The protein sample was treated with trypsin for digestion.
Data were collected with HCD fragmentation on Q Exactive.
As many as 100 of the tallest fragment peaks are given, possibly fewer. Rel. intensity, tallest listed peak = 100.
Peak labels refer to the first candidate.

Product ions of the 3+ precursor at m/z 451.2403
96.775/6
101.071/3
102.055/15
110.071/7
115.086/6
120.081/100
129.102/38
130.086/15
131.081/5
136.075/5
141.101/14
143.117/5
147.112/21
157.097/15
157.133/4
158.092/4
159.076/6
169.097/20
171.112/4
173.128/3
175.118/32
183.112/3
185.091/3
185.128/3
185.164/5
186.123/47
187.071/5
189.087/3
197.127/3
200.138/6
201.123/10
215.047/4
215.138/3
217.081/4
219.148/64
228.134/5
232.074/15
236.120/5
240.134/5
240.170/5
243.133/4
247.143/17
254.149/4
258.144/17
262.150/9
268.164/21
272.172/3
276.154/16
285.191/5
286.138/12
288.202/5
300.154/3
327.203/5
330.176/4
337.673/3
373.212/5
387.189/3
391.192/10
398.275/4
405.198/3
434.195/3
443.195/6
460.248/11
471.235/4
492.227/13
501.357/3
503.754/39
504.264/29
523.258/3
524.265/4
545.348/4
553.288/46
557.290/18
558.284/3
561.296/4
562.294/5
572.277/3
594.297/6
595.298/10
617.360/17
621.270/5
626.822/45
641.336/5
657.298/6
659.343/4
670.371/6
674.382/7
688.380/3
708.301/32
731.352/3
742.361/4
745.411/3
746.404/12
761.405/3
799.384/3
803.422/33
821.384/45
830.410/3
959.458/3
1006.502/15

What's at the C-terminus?
Residue: lysine (K).

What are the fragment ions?
| m/z | ion |
|---|---|
| 147.112 | y1 |
| 276.154 | y2 |
| 405.198 | y3 |
| 492.227 | y4 |
| 621.270 | y5 |
| 708.301 | y6 |
| 821.384 | y7 |
| 1006.502 | y8 |
| 503.754 | y8(2+) |
| 553.288 | y9(2+) |
| 626.822 | y10(2+) |
| 247.143 | b2 |
| 129.102 | y1-H2O |
| 130.086 | y1-NH3 |
| 258.144 | y2-H2O |
| 387.189 | y3-H2O |
| 594.297 | b10-H2O(2+) |
| 219.148 | a2 |
| 173.128 | internal IS-CO |
| 183.112 | internal IS-H2O |
| 189.087 | internal SE-CO |
| 201.123 | internal IS |
| 217.081 | internal SE |
| 285.191 | internal VK[Carbamidomethyl] |
| 398.275 | internal VK[Carbamidomethyl]I |
| 102.055 | immonium E |
| 120.081 | immonium F |

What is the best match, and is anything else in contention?
VFVK[Carbamidomethyl]ISESEEK
Est. probability: 0.90

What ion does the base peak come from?
The ion at m/z 120.081 is immonium F, corresponding to the immonium ion of phenylalanine.

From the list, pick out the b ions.
b2.

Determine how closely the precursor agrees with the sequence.
-3.0 ppm, based on a calculated m/z of 451.2416.